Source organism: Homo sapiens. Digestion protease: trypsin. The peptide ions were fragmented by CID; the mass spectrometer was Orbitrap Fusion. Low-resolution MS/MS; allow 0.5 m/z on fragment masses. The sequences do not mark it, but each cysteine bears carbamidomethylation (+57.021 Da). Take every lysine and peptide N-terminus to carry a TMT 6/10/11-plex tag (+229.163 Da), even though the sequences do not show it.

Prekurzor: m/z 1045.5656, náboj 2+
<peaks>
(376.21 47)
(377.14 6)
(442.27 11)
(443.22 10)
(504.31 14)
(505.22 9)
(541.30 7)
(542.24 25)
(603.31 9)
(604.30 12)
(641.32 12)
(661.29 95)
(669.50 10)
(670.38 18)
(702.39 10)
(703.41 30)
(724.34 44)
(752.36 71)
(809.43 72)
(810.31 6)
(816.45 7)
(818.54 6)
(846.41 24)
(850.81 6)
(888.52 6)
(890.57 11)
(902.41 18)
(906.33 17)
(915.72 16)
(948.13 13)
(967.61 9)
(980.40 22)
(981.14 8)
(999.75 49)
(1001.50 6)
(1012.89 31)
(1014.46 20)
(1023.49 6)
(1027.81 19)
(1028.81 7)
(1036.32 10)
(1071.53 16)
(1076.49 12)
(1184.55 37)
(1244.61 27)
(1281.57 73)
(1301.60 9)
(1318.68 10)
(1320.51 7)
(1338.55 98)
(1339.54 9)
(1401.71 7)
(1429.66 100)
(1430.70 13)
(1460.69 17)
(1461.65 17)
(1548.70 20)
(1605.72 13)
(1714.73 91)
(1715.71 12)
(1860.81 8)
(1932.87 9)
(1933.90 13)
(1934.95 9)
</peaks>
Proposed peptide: GPTGPIGPP[Oxidation]GPAGQP[Oxidation]GDK 75%
Measured neutral mass: 2089.117 Da
Fragment assignments: [(376.21, "y1"), (661.29, "y4"), (846.41, "y6"), (1014.46, "y8"), (1071.53, "y9"), (1184.55, "y10"), (1281.57, "y11"), (641.32, "y11++"), (1338.55, "y12"), (1548.70, "y14"), (1605.72, "y15"), (902.41, "y17++"), (542.24, "b4"), (752.36, "b6"), (809.43, "b7"), (906.33, "b8"), (1076.49, "b10"), (1244.61, "b12"), (1301.60, "b13"), (1429.66, "b14"), (1714.73, "b17"), (1320.51, "y12-H2O"), (888.52, "b8-H2O"), (1001.50, "b9-H2O"), (724.34, "a6"), (1401.71, "a14"), (1036.32, "p-H2O++"), (377.14, "y1 M+1"), (810.31, "b7 M+1"), (1339.54, "y12 M+1"), (1430.70, "b14 M+1"), (1715.71, "b17 M+1")]